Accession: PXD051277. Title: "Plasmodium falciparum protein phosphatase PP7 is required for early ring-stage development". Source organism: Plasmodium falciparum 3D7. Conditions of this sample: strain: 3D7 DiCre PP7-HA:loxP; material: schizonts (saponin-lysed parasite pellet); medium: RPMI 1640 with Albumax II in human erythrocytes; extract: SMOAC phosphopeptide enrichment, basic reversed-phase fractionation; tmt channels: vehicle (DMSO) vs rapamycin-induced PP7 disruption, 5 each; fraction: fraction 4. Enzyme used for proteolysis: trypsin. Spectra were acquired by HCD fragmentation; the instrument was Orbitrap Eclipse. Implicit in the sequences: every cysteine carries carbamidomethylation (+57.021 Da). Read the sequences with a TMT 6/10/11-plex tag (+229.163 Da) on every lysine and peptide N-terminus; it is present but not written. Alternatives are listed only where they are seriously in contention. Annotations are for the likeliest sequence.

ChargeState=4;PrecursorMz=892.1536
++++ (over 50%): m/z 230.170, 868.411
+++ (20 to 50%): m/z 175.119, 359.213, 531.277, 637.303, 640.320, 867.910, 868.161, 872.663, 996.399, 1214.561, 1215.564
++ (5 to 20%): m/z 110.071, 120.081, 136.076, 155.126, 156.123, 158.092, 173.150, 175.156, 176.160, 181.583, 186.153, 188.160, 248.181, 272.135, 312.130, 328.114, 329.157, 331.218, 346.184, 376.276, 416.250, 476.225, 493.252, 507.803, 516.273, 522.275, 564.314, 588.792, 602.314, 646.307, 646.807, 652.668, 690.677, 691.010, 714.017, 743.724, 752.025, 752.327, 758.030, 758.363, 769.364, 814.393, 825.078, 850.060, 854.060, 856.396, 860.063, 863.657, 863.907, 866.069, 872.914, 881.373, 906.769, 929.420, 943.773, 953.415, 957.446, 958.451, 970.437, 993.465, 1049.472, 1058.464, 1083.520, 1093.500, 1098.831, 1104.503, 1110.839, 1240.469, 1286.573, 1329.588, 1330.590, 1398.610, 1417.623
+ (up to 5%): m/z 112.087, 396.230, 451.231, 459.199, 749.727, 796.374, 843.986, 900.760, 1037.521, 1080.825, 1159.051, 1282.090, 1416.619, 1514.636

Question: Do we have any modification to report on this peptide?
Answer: Yes. What should be reported: phosphorylation on S12.

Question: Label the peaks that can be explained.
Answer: Imm-R-NH3 = 112.087; Imm-F = 120.081; Imm-Y = 136.076; y1-NH3 = 158.092; y1 = 175.119; intact tag = 230.170; y2-NH3 = 272.135; y3-NH3 = 329.157; a1 = 331.218; y3 = 346.184; b1 = 359.213; y4-NH3 = 476.225; y4 = 493.252; b2 = 522.275; b3 = 637.303; y5 = 640.320; b11+++ = 690.677; b11+++ 13C = 691.010; b4 = 752.327; y6 = 769.364; y16+++ = 814.393; y7 = 856.396; b5 = 881.373; y8-NH3 = 953.415; y8 = 970.437; b6 = 996.399; y9 = 1083.520; y10 = 1214.561; y10 13C = 1215.564; b8 = 1240.469; y11 = 1329.588; y11 13C = 1330.590; y12-H3PO4 = 1398.610

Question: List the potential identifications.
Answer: EYDDEDEDKKDS(ph)DMLNSEFFGNR (0.99)